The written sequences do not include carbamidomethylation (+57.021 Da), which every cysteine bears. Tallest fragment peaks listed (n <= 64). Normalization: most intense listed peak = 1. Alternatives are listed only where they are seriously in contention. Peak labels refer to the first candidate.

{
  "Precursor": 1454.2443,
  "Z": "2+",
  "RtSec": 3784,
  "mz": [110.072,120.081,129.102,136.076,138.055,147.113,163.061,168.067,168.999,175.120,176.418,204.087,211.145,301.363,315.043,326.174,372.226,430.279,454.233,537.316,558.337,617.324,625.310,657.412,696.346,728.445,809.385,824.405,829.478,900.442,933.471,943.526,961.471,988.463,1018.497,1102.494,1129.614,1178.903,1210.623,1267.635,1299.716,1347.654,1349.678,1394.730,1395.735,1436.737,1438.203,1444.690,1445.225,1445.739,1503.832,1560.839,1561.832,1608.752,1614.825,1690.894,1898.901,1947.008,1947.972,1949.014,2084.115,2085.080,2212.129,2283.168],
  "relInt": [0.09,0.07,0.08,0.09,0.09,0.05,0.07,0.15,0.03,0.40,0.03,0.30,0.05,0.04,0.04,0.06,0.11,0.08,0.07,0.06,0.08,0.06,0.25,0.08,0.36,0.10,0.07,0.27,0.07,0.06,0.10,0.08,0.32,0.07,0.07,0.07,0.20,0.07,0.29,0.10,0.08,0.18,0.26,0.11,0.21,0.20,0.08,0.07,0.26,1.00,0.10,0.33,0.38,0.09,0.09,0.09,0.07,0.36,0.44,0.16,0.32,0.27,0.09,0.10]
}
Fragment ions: 110.072 imm. H; 120.081 imm. F; 136.076 imm. Y; 175.120 y1+; 211.145 b2+; 430.279 y4+; 558.337 y5+; 625.310 b5+; 657.412 y6+; 696.346 b6+; 728.445 y7+; 824.405 b7+; 829.478 y8+; 933.471 a8+; 943.526 y9+; 961.471 b8+; 1018.497 b9+; 1129.614 y10+; 1210.623 y23++; 1267.635 y24++; 1299.716 y12+; 1347.654 b12+; 1445.225 precursor-H2O++; 1445.739 precursor-NH3++; 1503.832 y14+; 1560.839 y15+; 1561.832 y15+ isotope; 1608.752 b15+; 1947.008 y19+; 2212.129 y21+; 2283.168 y22+
Candidate: PLYNHAQHGSLEGGFGIWNTAVQAAIR, almost certain
Chemical formula: C131H195N39O37
Calculated monoisotopic mass: 2906.4576 Da
Error: +5.7 ppm
Bonds covered: 19 of 26
Species: Homo sapiens
Residues the ladder does not order: P1-L2, S10-E12, G14-F15, G16-I17, A24-I26

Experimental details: Sample origin: Homo sapiens. Frag. method: HCD.